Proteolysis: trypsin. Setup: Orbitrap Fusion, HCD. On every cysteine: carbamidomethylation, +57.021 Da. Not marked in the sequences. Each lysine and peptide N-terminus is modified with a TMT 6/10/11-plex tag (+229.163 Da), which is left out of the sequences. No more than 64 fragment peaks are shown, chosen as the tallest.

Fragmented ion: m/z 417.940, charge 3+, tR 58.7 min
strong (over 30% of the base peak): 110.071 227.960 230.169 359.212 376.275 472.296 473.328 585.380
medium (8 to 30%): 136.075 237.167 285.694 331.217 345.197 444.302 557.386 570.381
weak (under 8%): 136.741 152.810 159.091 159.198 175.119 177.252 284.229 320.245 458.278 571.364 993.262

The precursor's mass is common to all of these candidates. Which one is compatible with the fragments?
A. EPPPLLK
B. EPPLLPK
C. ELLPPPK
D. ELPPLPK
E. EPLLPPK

C. Compare the matched b and y ions: 2 for A, 4 for B, 8 for C, 5 for D and 6 for E.

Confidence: 99%
Peak assignments:
tag ion 230.169
y2(2+) 237.167
y3(2+) 285.694
a1 331.217
b1 359.212
y1 376.275
a2 444.302
b2 472.296
y2 473.328
a3 557.386
y3 570.381
b3 585.380